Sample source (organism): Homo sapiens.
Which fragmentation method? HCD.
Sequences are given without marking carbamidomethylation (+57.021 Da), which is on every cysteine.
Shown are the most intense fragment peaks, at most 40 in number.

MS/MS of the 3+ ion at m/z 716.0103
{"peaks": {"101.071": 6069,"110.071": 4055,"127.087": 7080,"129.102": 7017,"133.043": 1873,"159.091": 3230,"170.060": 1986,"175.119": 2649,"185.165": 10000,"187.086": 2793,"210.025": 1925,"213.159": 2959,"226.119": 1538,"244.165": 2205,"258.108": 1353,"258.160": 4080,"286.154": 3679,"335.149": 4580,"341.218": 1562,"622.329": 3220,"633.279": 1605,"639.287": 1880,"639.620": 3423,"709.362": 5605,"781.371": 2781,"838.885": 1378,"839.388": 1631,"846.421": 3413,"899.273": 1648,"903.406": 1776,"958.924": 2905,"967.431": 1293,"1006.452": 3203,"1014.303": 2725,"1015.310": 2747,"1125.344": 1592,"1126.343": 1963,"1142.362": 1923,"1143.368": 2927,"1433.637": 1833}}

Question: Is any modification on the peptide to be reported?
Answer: Nope.

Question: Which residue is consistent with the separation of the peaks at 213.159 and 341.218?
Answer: The gap comes to 128.059. The residue that fits is glutamine (Q), residue mass 128.059.

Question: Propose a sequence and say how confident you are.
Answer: LVQEDKPACVCHSGYVGAR
Match probability: 99%
Lower-ranked matches: none

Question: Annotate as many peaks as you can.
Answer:
immonium Q	101.071
immonium H	110.071
immonium C(cam)	133.043
y1+	175.119
a2+	185.165
b2+	213.159
QE internal	258.108
y3-NH3+	286.154
b3+	341.218
y6+	622.329
y11++	633.279
y7+	709.362
y14++	781.371
y15++	838.885
y15++ isotope	839.388
y8+	846.421
y16++	903.406
y17-NH3++	958.924
y17++	967.431
y9+	1006.452
y13+	1433.637